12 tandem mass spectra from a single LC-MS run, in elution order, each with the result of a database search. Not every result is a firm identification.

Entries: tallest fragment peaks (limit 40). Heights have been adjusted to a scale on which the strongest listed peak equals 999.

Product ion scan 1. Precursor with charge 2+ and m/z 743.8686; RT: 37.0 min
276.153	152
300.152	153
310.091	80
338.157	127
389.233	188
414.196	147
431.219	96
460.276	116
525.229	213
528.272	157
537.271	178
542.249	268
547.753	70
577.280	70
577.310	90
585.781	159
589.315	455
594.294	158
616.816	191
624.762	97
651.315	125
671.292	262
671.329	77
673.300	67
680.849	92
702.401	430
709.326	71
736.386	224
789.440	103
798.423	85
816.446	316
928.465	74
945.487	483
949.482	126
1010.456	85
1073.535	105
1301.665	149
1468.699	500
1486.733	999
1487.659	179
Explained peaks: no assignments
Call: no peptide assigned

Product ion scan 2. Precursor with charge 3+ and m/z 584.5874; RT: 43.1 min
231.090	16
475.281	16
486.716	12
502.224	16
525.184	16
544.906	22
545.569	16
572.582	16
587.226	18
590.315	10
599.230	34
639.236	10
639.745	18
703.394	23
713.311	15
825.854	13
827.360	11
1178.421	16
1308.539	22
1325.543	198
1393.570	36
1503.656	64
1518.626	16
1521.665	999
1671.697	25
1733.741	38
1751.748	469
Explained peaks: 475.28 [y4], 590.32 [y5], 703.39 [y6], 1325.54 [y11], 1521.67 [y13], 825.85 [y14 2+], 1518.63 [b13], 1308.54 [y11-NH3], 1503.66 [y13-H2O], 1751.75 [precursor]
Call: TEPVPDQDELDQLSK and a calcium ion in place of two protons (+37.947 Da), position not fixed by the fragments (90%)

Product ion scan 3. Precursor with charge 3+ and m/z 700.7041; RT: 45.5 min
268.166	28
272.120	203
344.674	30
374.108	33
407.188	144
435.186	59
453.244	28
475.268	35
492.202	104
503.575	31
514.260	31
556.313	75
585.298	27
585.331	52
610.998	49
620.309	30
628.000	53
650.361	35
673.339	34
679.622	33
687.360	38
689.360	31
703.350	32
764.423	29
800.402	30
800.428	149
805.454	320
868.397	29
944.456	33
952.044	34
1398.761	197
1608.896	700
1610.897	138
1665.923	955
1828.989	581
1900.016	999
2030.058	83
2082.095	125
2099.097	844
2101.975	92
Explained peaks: no assignments
Call: unidentified

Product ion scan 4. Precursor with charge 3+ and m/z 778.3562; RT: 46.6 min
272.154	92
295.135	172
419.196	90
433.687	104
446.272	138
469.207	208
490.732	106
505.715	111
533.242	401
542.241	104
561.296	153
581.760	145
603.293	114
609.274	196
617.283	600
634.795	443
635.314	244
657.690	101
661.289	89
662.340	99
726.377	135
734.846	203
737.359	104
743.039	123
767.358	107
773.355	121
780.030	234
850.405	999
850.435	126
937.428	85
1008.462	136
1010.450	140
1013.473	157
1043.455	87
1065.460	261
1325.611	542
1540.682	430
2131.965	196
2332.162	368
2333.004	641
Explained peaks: 446.27 [y4], 561.30 [y5], 662.34 [y6], 850.41 [y8], 1013.47 [y9], 634.80 [y12 2+], 1325.61 [y13], 433.69 [b7 2+], 937.43 [b8], 469.21 [b8 2+], 1008.46 [b9], 1065.46 [b10], 533.24 [b10 2+], 581.76 [b11 2+], 617.28 [b12 2+], 1540.68 [b15], 542.24 [y10-NH3 2+], 603.29 [b5-H2O]
Call: [+57.0215]-TLHPDNMAAGPASYGMTDTLGR (30%); TLHPDNM[+57.0215]AAGPASYGMTDTLGR (20%); TLH[+57.0215]PDNMAAGPASYGMTDTLGR (10%)
The peaks do not settle the modification site.

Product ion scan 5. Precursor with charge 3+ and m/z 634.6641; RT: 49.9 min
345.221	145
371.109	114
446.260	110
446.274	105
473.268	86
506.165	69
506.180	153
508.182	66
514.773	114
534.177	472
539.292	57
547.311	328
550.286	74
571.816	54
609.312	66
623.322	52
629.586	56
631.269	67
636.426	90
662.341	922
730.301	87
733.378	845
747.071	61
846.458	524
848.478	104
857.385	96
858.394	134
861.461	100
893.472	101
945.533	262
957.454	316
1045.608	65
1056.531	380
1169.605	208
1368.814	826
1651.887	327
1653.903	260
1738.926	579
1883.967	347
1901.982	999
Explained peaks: 345.22 [y3], 446.27 [y4], 547.31 [y5], 662.34 [y6], 733.38 [y7], 846.46 [y8], 945.53 [y9], 473.27 [y9 2+], 1368.81 [y13], 1651.89 [y16], 1738.93 [y17], 534.18 [b5], 730.30 [b7], 858.39 [b8], 957.45 [b9], 1056.53 [b10], 1169.61 [b11], 861.46 [y17-NH3 2+], 506.18 [a5], 1901.98 [precursor]
Call: YSN[-17.0265]GEPVKVVIADTTIGR (70%)

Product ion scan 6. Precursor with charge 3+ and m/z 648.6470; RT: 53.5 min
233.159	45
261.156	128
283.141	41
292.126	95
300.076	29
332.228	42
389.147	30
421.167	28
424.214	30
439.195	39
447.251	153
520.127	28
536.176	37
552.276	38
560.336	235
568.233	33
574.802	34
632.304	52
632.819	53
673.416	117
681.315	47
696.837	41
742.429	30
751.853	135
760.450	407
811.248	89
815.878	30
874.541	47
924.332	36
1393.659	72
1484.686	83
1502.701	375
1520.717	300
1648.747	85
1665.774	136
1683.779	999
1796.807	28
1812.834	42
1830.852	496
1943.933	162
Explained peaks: 332.23 [y3], 447.25 [y4], 560.34 [y5], 673.42 [y6], 760.45 [y7], 574.80 [y10 2+], 632.30 [y11 2+], 696.84 [y12 2+], 1520.72 [y13], 1683.78 [y14], 1830.85 [y15], 261.16 [b2], 424.21 [b3], 552.28 [b4], 681.32 [b5], 742.43 [y7-H2O], 1502.70 [y13-H2O], 751.85 [y13-H2O 2+], 1665.77 [y14-H2O], 1812.83 [y15-H2O], 233.16 [a2], 1943.93 [precursor], 292.13 [YQ internal], 389.15 [C[+57.0215]N[+0.9840]L internal], 421.17 [YQE internal], 439.20 [FYQ internal], 520.13 [EDC[+57.0215]N[+0.9840] internal], 568.23 [FYQE internal]
Call: IFYQEDC[+57.0215]N[+0.9840]LSLLDGKK (95%)

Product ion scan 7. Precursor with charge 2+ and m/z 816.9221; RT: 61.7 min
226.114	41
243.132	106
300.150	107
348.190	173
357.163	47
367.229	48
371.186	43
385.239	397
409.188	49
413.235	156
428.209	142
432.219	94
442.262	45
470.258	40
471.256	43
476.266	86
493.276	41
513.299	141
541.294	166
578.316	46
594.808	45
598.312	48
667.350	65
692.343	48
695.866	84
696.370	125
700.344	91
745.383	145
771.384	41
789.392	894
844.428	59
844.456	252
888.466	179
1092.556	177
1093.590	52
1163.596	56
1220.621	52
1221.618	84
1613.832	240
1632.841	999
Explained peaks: 476.27 [y4], 692.34 [y6], 789.39 [y7], 888.47 [y8], 1092.56 [y10], 1163.60 [y11], 1220.62 [y12], 667.35 [y13 2+], 695.87 [y14 2+], 243.13 [b2], 300.15 [b3], 413.24 [b4], 470.26 [b5], 541.29 [b6], 598.31 [b7], 745.38 [b8], 844.46 [b9], 771.38 [y7-H2O], 442.26 [a5], 513.30 [a6], 1632.84 [precursor], 696.37 [y14 2+ M+1]
Call: IQ[+0.9840]GIGAGFVPDTLDTK (98%)

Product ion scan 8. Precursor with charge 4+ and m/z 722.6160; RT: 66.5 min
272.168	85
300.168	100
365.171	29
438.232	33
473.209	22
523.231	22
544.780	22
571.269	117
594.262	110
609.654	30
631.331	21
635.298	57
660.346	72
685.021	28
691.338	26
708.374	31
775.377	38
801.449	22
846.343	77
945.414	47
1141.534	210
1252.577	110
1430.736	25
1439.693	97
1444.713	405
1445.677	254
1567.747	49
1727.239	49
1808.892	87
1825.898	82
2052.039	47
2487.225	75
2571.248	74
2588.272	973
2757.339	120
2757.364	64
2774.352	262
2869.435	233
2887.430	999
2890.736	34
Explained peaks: 523.23 [y4], 594.26 [y5], 846.34 [y7], 945.41 [y8], 473.21 [y8 2+], 1141.53 [y10], 571.27 [y10 2+], 635.30 [y11 2+], 1439.69 [y13], 1567.75 [y14], 1808.89 [y16], 2487.23 [y23], 2588.27 [y24], 2774.35 [y25], 300.17 [b2], 1252.58 [y11-NH3], 775.38 [y14-H2O 2+], 2571.25 [y24-NH3], 2757.34 [y25-NH3], 1430.74 [b13-H2O], 2887.43 [precursor]
Call: LWTN[-17.0265]GPIADKLQQGLQPVVDHATC[+57.0215]SR (65%)

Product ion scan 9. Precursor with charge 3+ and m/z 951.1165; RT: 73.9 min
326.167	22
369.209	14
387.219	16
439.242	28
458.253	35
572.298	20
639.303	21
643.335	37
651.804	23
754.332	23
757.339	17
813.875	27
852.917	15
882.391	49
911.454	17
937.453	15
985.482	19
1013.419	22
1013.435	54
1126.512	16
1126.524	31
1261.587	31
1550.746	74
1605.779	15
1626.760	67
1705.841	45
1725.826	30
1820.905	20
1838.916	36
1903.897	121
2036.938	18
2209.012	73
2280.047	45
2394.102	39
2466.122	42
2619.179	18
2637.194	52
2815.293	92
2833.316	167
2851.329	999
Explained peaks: 639.30 [y5], 754.33 [y6], 882.39 [y7], 1013.44 [y8], 1126.52 [y9], 937.45 [y16 2+], 2036.94 [y17], 2209.01 [y19], 2280.05 [y20], 2394.10 [y21], 2637.19 [y24], 387.22 [b4], 458.25 [b5], 572.30 [b6], 643.34 [b7], 1626.76 [b16], 1725.83 [b17], 1838.92 [b18], 2619.18 [y24-H2O], 369.21 [b4-H2O], 1261.59 [b13-H2O], 1820.91 [b18-H2O], 2851.33 [precursor]
Call: LTTAANAGDYSTLPDIVLMQDNSYQK with a sodium ion in place of a proton (+21.982 Da); the site is not settled (90%)

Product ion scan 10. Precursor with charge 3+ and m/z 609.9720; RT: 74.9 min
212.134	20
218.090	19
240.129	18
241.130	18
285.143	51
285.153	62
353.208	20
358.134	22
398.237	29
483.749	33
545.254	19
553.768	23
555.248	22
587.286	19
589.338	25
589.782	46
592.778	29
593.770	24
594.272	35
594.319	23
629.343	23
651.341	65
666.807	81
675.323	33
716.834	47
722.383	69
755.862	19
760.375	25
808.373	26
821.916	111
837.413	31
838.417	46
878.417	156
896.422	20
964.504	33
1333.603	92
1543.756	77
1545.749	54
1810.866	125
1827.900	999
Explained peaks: 594.32 [y5], 651.34 [y6], 722.38 [y7], 837.41 [y8], 592.78 [y11 2+], 1543.76 [y14], 821.92 [y15 2+], 285.15 [b3], 398.24 [b4], 878.42 [b8], 1827.90 [precursor]
Call: ANVLVFPDLDAGNIGYK plus a sodium ion in place of a proton (+21.982 Da), site not determined (90%)

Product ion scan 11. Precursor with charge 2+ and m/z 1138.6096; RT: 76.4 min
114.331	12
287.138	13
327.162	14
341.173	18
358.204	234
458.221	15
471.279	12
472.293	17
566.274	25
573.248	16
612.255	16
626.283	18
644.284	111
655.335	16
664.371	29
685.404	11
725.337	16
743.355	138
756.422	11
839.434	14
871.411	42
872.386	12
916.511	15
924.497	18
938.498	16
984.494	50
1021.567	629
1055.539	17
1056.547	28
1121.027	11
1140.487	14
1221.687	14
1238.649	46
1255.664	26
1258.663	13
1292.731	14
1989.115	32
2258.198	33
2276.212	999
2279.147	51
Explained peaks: 358.20 [y3], 756.42 [y7], 924.50 [y9], 1021.57 [y10], 1221.69 [y12], 1292.73 [y13], 938.50 [y19 2+], 1989.12 [y20], 458.22 [b5], 573.25 [b6], 644.28 [b7], 743.36 [b8], 871.41 [b9], 984.49 [b10], 1055.54 [b11], 1255.66 [b13], 626.28 [b7-H2O], 725.34 [b8-H2O], 1238.65 [b13-NH3], 2276.21 [precursor]
Call: SAQ[+0.9840]LGDAVQLASLPPAGDILPNK (85%)

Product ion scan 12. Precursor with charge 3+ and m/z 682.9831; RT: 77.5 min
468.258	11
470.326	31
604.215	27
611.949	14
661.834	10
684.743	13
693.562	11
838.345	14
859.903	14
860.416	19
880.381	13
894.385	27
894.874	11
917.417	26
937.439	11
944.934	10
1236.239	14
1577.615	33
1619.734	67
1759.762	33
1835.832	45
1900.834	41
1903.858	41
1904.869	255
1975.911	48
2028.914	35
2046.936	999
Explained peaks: 470.33 [y4], 1619.73 [y13], 859.90 [y14 2+], 917.42 [y15 2+], 611.95 [y15 3+], 1904.87 [y16], 1975.91 [y17], 1577.62 [b14], 1900.83 [b17], 2046.94 [precursor]
Call: AAADVYMFANDQLEPLIK, carrying a calcium ion in place of two protons (+37.947 Da) at an undetermined site (40%)

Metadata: The peptides come from proteins digested with trypsin.